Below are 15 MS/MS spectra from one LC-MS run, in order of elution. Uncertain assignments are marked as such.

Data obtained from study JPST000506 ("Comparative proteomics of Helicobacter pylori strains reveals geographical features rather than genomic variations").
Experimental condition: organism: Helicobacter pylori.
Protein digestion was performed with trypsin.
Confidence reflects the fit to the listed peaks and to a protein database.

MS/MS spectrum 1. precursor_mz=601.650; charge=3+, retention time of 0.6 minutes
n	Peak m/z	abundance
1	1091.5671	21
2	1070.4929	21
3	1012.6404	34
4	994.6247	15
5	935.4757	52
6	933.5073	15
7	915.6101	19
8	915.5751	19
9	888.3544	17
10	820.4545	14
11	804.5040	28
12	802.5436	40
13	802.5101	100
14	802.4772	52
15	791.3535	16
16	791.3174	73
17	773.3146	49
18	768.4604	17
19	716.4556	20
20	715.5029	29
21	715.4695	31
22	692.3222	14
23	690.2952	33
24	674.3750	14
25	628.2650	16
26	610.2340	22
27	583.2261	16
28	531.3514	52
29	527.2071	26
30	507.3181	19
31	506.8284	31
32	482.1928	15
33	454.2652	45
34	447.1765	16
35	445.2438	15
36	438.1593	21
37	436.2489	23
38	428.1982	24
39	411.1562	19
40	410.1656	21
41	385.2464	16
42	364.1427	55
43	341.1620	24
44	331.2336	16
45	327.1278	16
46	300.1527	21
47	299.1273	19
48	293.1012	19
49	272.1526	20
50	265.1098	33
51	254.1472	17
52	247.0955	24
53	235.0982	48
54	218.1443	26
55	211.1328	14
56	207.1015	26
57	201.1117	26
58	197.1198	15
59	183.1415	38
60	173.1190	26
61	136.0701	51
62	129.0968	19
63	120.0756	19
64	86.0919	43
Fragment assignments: 802.51: y8, 791.32: b6, 531.35: y5, 773.31: b6-H2O, 1012.64: y10, 506.83: y10²⁺, 715.47: y7, 527.21: b4, 1070.49: b9-H2O, 915.58: y9, 331.23: y3, 385.25: int(LSIA), 994.62: y10-H2O, 820.45: y15²⁺
Candidates, best first:
  YAEYYTPLSIASIIAK: high
PTMs: none; Monoisotopic mass: 1801.9502 Da; Measured neutral mass: 1801.928 Da

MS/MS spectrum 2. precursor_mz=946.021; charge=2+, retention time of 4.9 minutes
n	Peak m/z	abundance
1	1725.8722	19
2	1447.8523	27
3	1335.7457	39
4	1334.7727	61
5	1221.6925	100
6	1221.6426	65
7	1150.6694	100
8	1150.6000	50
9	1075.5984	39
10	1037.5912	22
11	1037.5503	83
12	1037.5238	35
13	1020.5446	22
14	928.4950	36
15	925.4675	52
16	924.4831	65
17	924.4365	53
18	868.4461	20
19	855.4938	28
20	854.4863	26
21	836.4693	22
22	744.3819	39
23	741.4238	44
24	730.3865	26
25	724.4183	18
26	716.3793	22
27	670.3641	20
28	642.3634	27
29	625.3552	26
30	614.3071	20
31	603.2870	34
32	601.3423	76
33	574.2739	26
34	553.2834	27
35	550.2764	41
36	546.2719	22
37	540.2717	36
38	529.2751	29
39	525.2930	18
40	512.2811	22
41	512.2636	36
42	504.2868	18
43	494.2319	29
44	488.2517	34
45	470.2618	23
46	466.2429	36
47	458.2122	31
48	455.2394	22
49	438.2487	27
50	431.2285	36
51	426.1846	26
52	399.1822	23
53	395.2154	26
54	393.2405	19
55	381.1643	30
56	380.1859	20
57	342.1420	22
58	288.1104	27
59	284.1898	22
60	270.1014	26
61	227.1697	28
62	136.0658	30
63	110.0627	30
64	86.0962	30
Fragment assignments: 1221.69: y11, 1037.55: y9, 601.34: y5, 924.48: y8, 1334.77: y12, 741.42: b8, 86.10: imm(L/I), 855.49: b9 isotope, 1447.85: y13, 854.49: b9, 730.39: y6, 455.24: int(LGHF), 1020.54: y9-NH3, 670.36: b7, 724.42: y13²⁺
Candidates, best first:
  VGTEGLLAILGHELGHFK: fairly high
PTMs: none; Monoisotopic mass: 1890.0363 Da; Measured neutral mass: 1890.027 Da

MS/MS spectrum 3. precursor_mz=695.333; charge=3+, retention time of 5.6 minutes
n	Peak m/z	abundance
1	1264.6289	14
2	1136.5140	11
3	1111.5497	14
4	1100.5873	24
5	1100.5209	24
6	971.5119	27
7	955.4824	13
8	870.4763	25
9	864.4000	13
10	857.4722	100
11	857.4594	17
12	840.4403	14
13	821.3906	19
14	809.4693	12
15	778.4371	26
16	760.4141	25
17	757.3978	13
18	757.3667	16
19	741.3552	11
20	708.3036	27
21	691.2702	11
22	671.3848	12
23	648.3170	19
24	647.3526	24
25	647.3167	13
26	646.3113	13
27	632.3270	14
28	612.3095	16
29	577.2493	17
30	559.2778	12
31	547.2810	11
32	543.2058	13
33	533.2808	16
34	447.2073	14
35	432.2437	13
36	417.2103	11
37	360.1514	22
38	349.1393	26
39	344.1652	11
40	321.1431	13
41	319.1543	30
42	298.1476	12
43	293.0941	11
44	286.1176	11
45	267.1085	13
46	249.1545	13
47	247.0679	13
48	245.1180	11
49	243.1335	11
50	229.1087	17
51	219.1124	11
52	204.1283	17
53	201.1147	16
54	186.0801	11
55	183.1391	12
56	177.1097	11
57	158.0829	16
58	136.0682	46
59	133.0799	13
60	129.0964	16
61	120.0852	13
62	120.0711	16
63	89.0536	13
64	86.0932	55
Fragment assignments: 857.47: y8, 708.30: b6, 971.51: y9, 760.41: y7, 821.39: b7, 840.44: y8-NH3, 632.33: y11²⁺, 432.24: y4, 691.27: b6-NH3
Candidates, best first:
  NAYLDMLYENPLNTIDGK: low
  NAYLDMLYENPLNTLDGK: very low
Measured neutral mass: 2082.977 Da

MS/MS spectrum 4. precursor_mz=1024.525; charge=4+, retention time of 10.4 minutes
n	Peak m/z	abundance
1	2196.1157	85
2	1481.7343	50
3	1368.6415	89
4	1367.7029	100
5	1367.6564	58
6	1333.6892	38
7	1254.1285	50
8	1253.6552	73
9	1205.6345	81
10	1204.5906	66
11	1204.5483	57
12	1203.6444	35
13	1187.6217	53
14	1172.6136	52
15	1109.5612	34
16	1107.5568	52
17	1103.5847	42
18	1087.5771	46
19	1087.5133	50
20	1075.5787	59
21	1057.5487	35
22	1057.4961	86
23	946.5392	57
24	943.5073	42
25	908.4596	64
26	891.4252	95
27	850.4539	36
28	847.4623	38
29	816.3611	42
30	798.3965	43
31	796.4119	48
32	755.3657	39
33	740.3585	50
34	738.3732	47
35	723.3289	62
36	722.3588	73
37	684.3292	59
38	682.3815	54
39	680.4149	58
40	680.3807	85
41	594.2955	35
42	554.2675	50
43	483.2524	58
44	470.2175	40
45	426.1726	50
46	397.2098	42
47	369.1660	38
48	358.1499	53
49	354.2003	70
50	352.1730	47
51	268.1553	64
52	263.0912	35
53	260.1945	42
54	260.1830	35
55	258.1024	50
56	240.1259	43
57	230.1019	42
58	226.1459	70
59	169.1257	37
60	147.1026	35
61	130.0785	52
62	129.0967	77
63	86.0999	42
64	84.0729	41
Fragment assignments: 891.43: b8-NH3, 1253.66: y22²⁺, 722.36: b6-H2O, 1204.59: y9, 908.46: b8, 723.33: b6-NH3, 684.33: y10²⁺, 483.25: b4, 1367.66: y10, 682.38: int(PVVEEK), 1107.56: b21-NH3²⁺, 1172.61: b22²⁺, 740.36: b6, 260.19: y2, 397.21: int(PAVE), 1203.64: b11, 594.30: b5-NH3
Candidates, best first:
  QEPKQEPAPVVEEKPAVESGTIIASIYFDFDKYEIK: fairly high
PTMs: none; Monoisotopic mass: 4094.0776 Da; Measured neutral mass: 4094.071 Da

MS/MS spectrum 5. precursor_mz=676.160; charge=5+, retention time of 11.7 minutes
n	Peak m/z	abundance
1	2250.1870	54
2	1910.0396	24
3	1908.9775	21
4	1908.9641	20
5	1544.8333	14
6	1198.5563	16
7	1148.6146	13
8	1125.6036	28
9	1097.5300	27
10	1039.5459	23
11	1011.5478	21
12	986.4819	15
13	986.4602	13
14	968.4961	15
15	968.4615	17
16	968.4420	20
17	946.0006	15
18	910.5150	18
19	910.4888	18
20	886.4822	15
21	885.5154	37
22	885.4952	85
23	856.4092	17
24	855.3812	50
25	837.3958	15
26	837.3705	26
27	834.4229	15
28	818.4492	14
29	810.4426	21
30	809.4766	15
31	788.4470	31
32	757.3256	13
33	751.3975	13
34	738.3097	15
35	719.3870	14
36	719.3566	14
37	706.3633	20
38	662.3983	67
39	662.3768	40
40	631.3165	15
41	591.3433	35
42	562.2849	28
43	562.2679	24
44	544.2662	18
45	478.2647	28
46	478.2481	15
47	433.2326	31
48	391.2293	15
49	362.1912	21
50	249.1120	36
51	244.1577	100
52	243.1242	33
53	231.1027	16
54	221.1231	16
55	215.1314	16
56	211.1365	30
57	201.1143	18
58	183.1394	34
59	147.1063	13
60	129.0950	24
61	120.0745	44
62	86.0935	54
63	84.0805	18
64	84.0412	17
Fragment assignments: 885.50: y8, 86.09: imm(L/I), 2250.19: b20, 788.45: y7, 433.23: y4, 1125.60: b20²⁺, 562.28: y5, 1011.55: b18²⁺, 1908.98: b17, 810.44: b14-NH3²⁺, 706.36: b6, 544.27: y5-H2O, 84.08: imm(K-NH3), 946.00: b17-H2O²⁺
Candidates, best first:
  KSTFLEPISVHFHIGSQLLDLEPIIEASQK: fairly high
PTMs: none; Monoisotopic mass: 3375.8078 Da; Source protein: Diaminopimelate decarboxylase (lysA, A0AB36S2I8); Measured neutral mass: 3375.764 Da
Probably co-isolated: EFLC(+57.02)HSVLETFALSFPK/3 at m/z 675.67, with 391.23: y3, 478.26: y4, 591.34: y5, 1039.55: y9

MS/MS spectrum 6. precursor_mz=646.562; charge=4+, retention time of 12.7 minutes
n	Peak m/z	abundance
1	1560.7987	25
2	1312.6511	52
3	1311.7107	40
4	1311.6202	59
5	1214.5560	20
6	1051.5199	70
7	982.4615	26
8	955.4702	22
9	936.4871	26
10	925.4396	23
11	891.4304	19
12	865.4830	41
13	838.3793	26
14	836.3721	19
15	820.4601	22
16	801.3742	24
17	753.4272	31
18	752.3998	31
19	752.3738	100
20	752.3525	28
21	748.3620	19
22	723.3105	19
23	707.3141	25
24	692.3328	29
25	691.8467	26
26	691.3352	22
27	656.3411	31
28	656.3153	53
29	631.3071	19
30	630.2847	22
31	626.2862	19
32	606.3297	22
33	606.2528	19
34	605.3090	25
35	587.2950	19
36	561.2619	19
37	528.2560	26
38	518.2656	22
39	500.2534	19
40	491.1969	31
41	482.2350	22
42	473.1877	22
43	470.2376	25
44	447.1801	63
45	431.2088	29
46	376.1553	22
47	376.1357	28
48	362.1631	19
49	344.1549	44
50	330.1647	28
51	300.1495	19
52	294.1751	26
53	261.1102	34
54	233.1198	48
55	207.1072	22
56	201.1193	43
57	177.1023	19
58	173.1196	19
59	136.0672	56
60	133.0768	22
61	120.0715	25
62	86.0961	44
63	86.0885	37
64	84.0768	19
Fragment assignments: 752.37: y6, 1051.52: y9, 1311.62: y11, 656.32: y11²⁺, 86.10: imm(L/I), 691.85: y12²⁺, 936.49: y8, 605.31: y5, 518.27: y4, 691.34: b6-H2O, 587.30: y5-H2O, 500.25: y4-H2O
Candidates, best first:
  FSIPYTEYSIAPYDAIFSSHFK: low
  FSIPYTEYSIAPYDALFSSHFK: low
Measured neutral mass: 2582.219 Da

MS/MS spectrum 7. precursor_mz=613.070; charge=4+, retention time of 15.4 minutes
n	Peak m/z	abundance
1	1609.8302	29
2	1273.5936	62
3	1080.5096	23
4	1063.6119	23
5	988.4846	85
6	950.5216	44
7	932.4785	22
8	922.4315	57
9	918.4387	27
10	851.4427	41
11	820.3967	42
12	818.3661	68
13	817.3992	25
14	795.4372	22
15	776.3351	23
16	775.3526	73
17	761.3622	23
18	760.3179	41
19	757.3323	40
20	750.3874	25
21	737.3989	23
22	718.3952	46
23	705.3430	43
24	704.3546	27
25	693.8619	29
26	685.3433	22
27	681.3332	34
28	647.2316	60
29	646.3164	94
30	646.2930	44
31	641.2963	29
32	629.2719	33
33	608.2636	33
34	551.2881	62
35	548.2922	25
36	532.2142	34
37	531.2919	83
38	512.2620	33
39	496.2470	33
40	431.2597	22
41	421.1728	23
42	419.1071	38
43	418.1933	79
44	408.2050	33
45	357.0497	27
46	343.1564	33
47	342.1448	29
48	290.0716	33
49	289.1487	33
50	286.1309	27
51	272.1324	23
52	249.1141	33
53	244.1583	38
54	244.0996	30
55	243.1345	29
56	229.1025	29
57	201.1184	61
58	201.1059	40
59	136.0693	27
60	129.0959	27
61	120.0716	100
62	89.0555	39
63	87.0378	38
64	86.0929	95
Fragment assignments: 988.48: y9, 551.29: y10²⁺, 950.52: b9, 851.44: b8, 681.33: b6, 496.25: y4, 693.86: y13²⁺, 704.35: y6, 750.39: y14²⁺, 1063.61: b10, 685.34: y13-NH3²⁺
Candidates, best first:
  NKSGFFIGVILGDIGINAHSYAR: fairly high
PTMs: none; Monoisotopic mass: 2448.2914 Da; Measured neutral mass: 2448.251 Da

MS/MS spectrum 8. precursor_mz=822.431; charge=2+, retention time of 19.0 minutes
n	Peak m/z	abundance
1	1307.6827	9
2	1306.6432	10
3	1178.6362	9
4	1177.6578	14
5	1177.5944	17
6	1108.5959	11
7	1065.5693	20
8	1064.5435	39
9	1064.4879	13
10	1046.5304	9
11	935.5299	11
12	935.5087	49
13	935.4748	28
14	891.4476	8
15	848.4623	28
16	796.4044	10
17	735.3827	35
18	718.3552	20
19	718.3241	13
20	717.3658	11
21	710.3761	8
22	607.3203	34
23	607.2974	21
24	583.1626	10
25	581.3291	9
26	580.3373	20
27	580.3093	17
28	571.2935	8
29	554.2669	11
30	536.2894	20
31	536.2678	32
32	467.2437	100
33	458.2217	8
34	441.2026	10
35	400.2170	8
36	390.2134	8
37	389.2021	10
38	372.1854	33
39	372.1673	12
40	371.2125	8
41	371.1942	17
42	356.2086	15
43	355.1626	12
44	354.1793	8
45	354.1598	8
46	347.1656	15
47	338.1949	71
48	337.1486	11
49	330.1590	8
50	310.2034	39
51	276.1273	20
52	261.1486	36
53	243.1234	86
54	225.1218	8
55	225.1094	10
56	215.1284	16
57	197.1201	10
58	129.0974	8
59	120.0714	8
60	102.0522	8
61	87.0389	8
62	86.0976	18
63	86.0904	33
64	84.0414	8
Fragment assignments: 467.24: b4, 935.51: y8, 1064.54: y9, 735.38: y6, 607.32: y5, 372.19: y3-NH3, 848.46: y7, 718.36: y6-NH3, 536.29: y4, 580.34: b5, 86.10: imm(L/I), 580.31: y10-H2O²⁺, 1108.60: b10, 796.40: b7, 1306.64: y11, 1046.53: y9-H2O, 458.22: int(ESLQ), 225.12: b2, 710.38: y12²⁺, 400.22: int(SLQA)
Candidates, best first:
  (-17.03)-QLIELESLQAFQNK: high
PTMs: cyclisation to pyroglutamate on the N-terminus; Monoisotopic mass: 1642.8566 Da; Source protein: Serine--tRNA ligase (serS, A0A1A9HGB8); Measured neutral mass: 1642.847 Da

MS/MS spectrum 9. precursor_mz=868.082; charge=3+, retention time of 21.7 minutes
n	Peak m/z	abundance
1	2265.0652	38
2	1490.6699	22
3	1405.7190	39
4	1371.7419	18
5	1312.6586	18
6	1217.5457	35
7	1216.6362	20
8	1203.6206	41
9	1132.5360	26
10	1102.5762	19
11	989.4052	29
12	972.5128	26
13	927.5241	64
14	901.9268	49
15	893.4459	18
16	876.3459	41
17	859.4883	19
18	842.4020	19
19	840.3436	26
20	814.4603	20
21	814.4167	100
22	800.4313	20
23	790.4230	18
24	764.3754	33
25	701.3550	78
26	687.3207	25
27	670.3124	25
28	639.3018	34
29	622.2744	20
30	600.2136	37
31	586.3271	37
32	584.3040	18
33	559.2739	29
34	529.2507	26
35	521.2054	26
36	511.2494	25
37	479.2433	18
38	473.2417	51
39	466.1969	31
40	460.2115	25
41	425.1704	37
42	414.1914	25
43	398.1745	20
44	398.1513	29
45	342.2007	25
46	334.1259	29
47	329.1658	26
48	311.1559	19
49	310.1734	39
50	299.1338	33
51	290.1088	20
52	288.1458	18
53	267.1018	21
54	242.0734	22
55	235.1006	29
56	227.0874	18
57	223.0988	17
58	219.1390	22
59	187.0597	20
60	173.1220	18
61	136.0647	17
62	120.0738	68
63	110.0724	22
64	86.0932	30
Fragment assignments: 701.36: y5, 927.52: y7, 473.24: y3, 901.93: y15²⁺, 1203.62: y9, 310.17: y2, 586.33: y4, 559.27: b6, 342.20: int(ILD), 670.31: b7-NH3, 687.32: b7, 242.07: b3-H2O
Candidates, best first:
  GDSVSIQLPNGESDFEILDIYYK: fairly high
PTMs: none; Monoisotopic mass: 2601.2486 Da; Source protein: Transcription elongation factor GreA (greA, A0A1A9GZR6); Measured neutral mass: 2601.224 Da

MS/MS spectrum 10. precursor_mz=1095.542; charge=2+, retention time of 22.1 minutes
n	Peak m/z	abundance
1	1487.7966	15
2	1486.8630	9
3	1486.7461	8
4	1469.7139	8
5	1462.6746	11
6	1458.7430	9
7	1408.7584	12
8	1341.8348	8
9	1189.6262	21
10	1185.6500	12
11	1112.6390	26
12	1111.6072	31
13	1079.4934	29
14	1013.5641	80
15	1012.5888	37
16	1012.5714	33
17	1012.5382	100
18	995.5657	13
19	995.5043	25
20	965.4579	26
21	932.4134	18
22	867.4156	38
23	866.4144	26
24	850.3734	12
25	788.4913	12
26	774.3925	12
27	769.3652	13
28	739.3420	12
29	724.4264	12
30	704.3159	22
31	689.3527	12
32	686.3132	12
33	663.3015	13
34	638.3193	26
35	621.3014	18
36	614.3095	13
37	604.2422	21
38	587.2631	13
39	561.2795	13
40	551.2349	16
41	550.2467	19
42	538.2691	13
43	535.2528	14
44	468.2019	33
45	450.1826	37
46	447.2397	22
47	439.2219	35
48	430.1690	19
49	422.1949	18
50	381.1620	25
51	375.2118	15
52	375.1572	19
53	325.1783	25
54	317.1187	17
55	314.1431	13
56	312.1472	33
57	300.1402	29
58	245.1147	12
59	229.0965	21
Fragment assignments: 1012.54: y10, 468.20: b5-H2O, 1111.61: y11, 1079.49: b10, 995.50: y10-NH3, 704.32: b7, 932.41: b9, 314.14: int(NQA), 245.11: y2-NH3, 686.31: b7-H2O, 1469.71: y14-NH3, 1486.75: y14
Candidates, best first:
  (-17.03)-QSLSSFANNFVPGGLNQALDK: low
Measured neutral mass: 2189.069 Da

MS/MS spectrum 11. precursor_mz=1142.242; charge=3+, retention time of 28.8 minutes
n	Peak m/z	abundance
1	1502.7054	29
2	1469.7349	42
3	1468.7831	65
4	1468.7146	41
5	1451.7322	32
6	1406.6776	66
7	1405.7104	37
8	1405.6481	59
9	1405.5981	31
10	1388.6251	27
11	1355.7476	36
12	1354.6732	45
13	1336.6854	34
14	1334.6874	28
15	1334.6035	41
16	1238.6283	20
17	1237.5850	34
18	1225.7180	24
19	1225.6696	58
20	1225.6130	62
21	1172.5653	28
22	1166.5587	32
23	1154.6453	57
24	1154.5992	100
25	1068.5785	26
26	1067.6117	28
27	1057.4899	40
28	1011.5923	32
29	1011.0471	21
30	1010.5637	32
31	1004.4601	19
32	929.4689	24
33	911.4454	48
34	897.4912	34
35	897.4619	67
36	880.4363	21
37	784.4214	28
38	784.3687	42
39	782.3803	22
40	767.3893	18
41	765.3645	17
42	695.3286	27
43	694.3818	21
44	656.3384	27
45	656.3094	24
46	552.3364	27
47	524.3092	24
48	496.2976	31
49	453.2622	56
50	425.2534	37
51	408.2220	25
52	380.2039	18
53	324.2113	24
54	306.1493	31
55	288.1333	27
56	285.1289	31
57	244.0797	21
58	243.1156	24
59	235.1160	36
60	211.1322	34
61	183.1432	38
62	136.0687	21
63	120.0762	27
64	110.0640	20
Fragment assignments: 1154.60: y10, 897.46: y7, 1405.65: b12, 1225.67: y11, 911.45: b8-H2O, 1354.67: y12, 1334.60: b11, 1468.71: y13, 1057.49: b9, 1336.69: y12-H2O, 1010.56: y8, 1451.73: y13-NH3, 496.30: y4, 1502.71: b13, 552.34: int(PLLEV), 656.34: y5, 1388.63: b12-NH3, 929.47: b8, 782.38: b7, 880.44: y7-NH3
Candidates, best first:
  APHFLESFQNYAPLLEVNEASGLLQC(+57.02)AHLR: fairly high
PTMs: carbamidomethylation on C26; Monoisotopic mass: 3423.7034 Da; Measured neutral mass: 3423.704 Da

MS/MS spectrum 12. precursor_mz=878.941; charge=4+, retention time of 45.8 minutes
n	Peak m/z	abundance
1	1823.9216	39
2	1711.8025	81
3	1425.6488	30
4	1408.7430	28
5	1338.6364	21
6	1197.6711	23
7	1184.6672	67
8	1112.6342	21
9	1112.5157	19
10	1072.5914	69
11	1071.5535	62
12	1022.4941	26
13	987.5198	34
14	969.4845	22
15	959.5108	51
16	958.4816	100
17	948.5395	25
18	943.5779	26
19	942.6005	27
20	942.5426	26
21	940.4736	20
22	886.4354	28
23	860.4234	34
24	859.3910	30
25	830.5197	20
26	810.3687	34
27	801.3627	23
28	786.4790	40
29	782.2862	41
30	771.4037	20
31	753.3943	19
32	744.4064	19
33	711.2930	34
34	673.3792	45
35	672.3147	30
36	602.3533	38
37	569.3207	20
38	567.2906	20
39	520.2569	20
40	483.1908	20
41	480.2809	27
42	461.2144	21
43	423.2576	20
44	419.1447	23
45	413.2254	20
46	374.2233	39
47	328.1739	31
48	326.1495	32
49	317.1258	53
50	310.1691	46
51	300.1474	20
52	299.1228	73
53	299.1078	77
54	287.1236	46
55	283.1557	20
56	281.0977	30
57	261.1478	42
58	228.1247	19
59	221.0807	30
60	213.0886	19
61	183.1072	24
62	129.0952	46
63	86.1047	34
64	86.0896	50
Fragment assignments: 958.48: y25³⁺, 1408.74: y11, 886.44: b8, 948.54: y7, 969.48: b9-H2O
Candidates, best first:
  KQGVLNMDTPLTTAETASVFSEMLFFEHLKK: low
Measured neutral mass: 3511.735 Da

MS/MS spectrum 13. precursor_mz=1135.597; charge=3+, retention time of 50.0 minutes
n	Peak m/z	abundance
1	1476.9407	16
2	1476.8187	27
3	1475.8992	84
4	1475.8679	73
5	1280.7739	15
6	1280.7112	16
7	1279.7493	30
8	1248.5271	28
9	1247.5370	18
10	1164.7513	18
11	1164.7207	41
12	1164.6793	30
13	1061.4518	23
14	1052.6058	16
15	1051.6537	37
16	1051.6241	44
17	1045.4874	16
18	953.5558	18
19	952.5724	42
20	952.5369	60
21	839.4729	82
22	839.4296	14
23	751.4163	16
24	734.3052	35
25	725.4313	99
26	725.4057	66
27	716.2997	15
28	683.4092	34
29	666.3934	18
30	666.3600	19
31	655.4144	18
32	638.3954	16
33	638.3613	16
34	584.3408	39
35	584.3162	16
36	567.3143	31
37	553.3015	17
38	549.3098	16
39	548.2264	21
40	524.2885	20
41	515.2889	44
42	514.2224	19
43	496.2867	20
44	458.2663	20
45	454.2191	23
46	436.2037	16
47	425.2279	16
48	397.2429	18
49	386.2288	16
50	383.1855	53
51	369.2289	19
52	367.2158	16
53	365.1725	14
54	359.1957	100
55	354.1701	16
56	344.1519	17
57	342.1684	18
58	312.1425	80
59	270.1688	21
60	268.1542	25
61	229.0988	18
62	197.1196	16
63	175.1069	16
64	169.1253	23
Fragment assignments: 725.43: y7, 839.47: y8, 1475.87: y14, 515.29: y5, 1051.62: y10, 952.57: y9, 1164.72: y11, 584.34: b6, 683.41: b7, 567.31: b6-NH3, 1279.75: y12, 458.27: y4, 655.41: a7, 666.39: b7-NH3
Candidates, best first:
  GIVSNIVPVADMPYTADGEPVDIVLNPLGVPSR: fairly high
PTMs: none; Monoisotopic mass: 3403.7697 Da; Source protein: Bifunctional DNA-directed RNA polymerase subunit beta-beta' (rpoBC, O25806); Measured neutral mass: 3403.769 Da

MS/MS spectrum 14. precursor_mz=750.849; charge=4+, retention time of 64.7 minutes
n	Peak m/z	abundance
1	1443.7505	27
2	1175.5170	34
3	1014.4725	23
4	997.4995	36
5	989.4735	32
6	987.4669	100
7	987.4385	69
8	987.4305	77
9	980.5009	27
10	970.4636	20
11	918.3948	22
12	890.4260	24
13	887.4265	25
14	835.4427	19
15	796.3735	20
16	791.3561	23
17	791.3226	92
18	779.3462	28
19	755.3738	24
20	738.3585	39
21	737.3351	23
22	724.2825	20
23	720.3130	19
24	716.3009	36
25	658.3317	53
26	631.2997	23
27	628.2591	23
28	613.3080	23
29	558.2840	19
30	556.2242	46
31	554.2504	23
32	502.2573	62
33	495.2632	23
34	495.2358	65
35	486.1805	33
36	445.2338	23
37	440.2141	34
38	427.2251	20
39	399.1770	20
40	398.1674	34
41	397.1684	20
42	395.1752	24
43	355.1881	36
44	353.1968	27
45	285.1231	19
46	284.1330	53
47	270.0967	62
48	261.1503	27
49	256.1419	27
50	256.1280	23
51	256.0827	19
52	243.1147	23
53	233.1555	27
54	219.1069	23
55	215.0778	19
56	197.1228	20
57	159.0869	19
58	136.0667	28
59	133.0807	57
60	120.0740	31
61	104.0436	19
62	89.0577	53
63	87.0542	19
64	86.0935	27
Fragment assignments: 987.47: y10, 791.32: y8, 502.26: y6, 658.33: b5, 738.36: b6-NH3, 997.50: b8, 716.30: int(PWYPGD), 1175.52: y12, 779.35: y16²⁺, 980.50: b8-NH3, 86.09: imm(L/I), 755.37: b6, 631.30: y7, 243.11: y6-NH3²⁺, 445.23: y5, 427.23: y5-H2O, 87.05: imm(N)
Candidates, best first:
  LFPWNPIEPWYPGDLGMPVC(+57.02)EGPGGSK: fairly high
PTMs: carbamidomethylation on C20; Monoisotopic mass: 2999.3986 Da; Source protein: Formamidase (amiF, O25836); Measured neutral mass: 2999.367 Da

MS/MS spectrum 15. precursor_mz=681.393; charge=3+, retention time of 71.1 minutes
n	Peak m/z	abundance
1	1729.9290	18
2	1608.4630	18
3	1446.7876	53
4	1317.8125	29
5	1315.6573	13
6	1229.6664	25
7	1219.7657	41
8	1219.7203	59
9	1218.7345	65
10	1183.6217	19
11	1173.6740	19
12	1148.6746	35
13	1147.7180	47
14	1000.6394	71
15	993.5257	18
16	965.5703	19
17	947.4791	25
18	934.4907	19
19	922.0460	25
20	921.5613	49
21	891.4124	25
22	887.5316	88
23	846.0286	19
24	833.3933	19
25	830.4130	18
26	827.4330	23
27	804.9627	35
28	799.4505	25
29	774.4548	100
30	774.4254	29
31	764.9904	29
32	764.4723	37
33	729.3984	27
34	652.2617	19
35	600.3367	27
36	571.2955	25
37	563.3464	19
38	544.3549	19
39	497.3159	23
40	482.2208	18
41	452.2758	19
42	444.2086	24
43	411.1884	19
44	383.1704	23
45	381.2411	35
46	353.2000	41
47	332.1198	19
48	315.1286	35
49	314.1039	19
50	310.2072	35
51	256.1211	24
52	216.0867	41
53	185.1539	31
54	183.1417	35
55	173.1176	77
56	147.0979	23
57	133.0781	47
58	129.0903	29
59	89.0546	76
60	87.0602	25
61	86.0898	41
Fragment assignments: 774.45: y6, 887.53: y7, 1000.64: y8, 1218.73: y10, 1147.72: y9, 764.47: y13²⁺, 315.13: int(NEA), 1317.81: y11, 444.21: b4
Candidates, best first:
  SLNEAPIVAFILPNLFKR: fairly high
PTMs: none; Monoisotopic mass: 2041.1724 Da; Measured neutral mass: 2041.157 Da